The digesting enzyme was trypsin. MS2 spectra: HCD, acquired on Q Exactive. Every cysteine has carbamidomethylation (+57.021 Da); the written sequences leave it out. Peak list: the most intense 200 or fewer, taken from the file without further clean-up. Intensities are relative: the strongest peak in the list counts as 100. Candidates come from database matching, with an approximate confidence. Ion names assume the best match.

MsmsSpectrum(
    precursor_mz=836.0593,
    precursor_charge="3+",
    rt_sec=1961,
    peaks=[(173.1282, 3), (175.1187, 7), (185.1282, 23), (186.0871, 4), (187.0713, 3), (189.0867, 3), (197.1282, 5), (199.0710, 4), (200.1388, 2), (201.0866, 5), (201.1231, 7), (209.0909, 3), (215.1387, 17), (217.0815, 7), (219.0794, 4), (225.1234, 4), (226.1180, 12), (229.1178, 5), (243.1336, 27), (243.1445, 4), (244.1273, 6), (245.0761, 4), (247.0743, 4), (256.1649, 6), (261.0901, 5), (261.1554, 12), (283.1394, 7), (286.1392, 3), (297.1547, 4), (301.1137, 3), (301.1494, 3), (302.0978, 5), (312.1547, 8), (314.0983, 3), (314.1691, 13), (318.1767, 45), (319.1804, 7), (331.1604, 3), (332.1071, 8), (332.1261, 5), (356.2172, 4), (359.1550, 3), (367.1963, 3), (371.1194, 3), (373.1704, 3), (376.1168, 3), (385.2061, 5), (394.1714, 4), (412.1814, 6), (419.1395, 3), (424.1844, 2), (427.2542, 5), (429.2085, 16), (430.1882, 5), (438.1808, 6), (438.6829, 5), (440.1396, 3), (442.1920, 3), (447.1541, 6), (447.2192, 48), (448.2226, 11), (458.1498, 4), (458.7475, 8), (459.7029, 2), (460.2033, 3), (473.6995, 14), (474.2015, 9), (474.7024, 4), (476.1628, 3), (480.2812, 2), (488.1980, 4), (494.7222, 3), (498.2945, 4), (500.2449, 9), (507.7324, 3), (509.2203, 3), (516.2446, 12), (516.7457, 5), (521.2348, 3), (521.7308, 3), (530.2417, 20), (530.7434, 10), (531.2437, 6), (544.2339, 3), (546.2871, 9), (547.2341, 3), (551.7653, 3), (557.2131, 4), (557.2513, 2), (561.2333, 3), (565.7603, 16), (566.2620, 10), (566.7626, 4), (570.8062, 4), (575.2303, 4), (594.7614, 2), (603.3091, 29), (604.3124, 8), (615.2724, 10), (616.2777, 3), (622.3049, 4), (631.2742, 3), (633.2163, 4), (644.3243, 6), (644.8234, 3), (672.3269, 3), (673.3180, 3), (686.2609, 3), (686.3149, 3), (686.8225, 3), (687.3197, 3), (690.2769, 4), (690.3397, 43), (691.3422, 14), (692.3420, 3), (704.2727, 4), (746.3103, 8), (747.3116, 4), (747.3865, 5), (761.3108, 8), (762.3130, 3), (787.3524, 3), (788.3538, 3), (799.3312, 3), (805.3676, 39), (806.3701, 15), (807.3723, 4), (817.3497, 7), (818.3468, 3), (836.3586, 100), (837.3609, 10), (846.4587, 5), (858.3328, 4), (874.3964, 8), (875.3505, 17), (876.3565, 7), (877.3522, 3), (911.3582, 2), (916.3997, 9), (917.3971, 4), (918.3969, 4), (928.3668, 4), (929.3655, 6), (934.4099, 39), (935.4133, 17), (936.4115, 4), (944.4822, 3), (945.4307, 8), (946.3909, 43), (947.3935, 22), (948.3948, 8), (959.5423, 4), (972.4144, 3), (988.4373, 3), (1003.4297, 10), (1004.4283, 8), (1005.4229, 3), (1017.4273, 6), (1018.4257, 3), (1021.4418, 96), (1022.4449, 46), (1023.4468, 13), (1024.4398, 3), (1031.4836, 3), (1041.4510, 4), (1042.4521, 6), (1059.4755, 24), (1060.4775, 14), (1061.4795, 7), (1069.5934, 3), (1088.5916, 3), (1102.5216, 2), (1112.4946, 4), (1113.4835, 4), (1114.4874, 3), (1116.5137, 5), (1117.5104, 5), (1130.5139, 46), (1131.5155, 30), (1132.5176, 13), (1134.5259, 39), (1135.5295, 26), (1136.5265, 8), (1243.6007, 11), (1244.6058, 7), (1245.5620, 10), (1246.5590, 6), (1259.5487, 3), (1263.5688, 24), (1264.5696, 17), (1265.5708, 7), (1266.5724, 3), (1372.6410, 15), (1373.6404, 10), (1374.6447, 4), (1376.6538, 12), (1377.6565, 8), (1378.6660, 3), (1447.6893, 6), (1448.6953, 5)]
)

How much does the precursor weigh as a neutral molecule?
First m/z − 1.00728, then × 3: 2505.156 Da.

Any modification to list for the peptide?
None to report.

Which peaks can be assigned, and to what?
mz,ion
261.1554,y2
318.1767,y3
447.2192,y4
546.2871,y5
603.3091,y6
690.3397,y7
805.3676,y8
934.4099,y9
1021.4418,y10
1134.5259,y11
1263.5688,y12
1376.6538,y13
1447.6893,y14
186.0871,b2
500.2449,b5
615.2724,b6
746.3103,b7
875.3505,b8
438.1808,b8++
946.3909,b9
473.6995,b9++
1059.4755,b10
530.2417,b10++
1130.5139,b11
565.7603,b11++
1243.6007,b12
622.3049,b12++
1372.6410,b13
686.8225,b13++
243.1445,y2-H2O
244.1273,y2-NH3
301.1494,y3-NH3
429.2085,y4-H2O
430.1882,y4-NH3
672.3269,y7-H2O
673.3180,y7-NH3
787.3524,y8-H2O
916.3997,y9-H2O
1003.4297,y10-H2O
1116.5137,y11-H2O
1245.5620,y12-H2O
297.1547,b3-NH3
858.3328,b8-NH3
929.3655,b9-NH3
1042.4521,b10-NH3
521.2348,b10-H2O++
1112.4946,b11-H2O
1113.4835,b11-NH3
557.2513,b11-NH3++
918.3969,a9
1031.4836,a10
1102.5216,a11
173.1282,int(LS-CO)
185.1282,int(AL)
187.0713,int(GE)
189.0867,int(SE-CO)
199.0710,int(SE-H2O)
201.0866,int(EA)
201.1231,int(LS)
215.1387,int(LE-CO)
217.0815,int(SE)
219.0794,int(DM-CO)
225.1234,int(LE-H2O)
229.1178,int(VE)
243.1336,int(LE)
245.0761,int(ED)
247.0743,int(DM)
256.1649,int(ALA)
261.0901,int(ME)
286.1392,int(GVE)
301.1137,int(EGN)
302.0978,int(GED)
314.0983,int(SED-H2O)
314.1691,int(EAL)
332.1071,int(SED)
332.1261,int(MEA)
356.2172,int(LEL)
359.1550,int(DSGV)
373.1704,int(SGVE)
376.1168,int(EDM)
385.2061,int(EALA)
419.1395,int(SEDS)
427.2542,int(LALE)
447.1541,int(DMEA)
319.1804,y3 13C
438.6829,b8++ 13C
448.2226,y4 13C
474.2015,b9++ 13C
474.7024,b9++ 13C2
530.7434,b10++ 13C
531.2437,b10++ 13C2
566.2620,b11++ 13C
566.7626,b11++ 13C2
604.3124,y6 13C
616.2777,b6 13C
687.3197,b13++ 13C
691.3422,y7 13C
692.3420,y7 13C2
747.3116,b7 13C
788.3538,y8-H2O 13C
806.3701,y8 13C
807.3723,y8 13C2
876.3565,b8 13C
877.3522,b8 13C2
917.3971,y9-H2O 13C
935.4133,y9 13C
936.4115,y9 13C2
947.3935,b9 13C
948.3948,b9 13C2
1004.4283,y10-H2O 13C
1005.4229,y10-H2O 13C2
1022.4449,y10 13C
1023.4468,y10 13C2
1060.4775,b10 13C
1061.4795,b10 13C2
1114.4874,b11-NH3 13C
1117.5104,y11-H2O 13C
1131.5155,b11 13C
1132.5176,b11 13C2
1135.5295,y11 13C
1136.5265,y11 13C2
1244.6058,b12 13C
1246.5590,y12-H2O 13C
1264.5696,y12 13C
1265.5708,y12 13C2
1266.5724,y12 13C3
1373.6404,b13 13C
1374.6447,b13 13C2
1377.6565,y13 13C
1378.6660,y13 13C2
1448.6953,y14 13C

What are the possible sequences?
ANKGEDMEALALELSEDSGVEGNK
Estimated probability: 99%
Lower-ranked matches: -

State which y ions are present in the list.
y2, y3, y4, y5, y6, y7, y8, y9, y10, y11, y12, y13 and y14.